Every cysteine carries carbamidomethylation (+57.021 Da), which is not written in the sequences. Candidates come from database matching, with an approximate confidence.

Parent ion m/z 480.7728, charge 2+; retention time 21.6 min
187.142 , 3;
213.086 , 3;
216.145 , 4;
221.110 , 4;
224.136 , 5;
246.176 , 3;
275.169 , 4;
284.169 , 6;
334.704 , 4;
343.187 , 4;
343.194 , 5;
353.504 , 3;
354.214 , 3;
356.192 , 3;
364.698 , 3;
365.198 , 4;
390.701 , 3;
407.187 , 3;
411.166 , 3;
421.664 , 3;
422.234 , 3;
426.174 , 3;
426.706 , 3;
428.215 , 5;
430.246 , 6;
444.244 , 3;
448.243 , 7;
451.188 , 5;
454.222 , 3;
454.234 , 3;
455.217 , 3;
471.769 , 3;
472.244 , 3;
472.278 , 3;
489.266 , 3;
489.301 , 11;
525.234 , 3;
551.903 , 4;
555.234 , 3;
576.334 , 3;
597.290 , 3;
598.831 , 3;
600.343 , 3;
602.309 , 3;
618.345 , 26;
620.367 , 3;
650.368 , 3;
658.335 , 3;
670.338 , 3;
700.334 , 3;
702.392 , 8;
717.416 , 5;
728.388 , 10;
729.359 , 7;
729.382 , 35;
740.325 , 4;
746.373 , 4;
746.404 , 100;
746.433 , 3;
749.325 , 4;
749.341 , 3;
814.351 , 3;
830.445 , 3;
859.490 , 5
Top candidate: TIQETIQK, probability 0.95
PTMs: none; Precursor error: +2.4 ppm; Explained intensity: 58%; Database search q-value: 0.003; From protein: Transcription regulator TrmB N-terminal domain-containing protein (NEF87_000448, A0ABY6HLH3); Position in protein: 190-197; Taxon: Candidatus Lokiarchaeum; Observed mass: 959.531 Da
Peak identities:
- a2, 187.142
- y2, 275.169
- b3, 343.194
- y6-H2O++, 364.698
- y6-NH3++, 365.198
- y7++, 430.246
- a4, 444.244
- b4-H2O, 454.234
- b4-NH3, 455.217
- parent-H2O++, 471.769
- b4, 472.244
- y4-NH3, 472.278
- y4, 489.301
- y5-H2O, 600.343
- y5, 618.345
- y6-H2O, 728.388
- y6-NH3, 729.382
- y6, 746.404
- y7, 859.490

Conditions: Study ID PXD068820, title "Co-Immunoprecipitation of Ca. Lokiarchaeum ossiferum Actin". The origin of the sample is Candidatus Lokiarchaeum ossiferum. Conditions of this sample: material: formaldehyde-crosslinked cell lysate; treatment: anti-Lokiactin antibody pull-down; extract: immunoprecipitation, on-bead digest. Proteins were subjected to digestion with trypsin. Note that the instrument was timsTOF HT.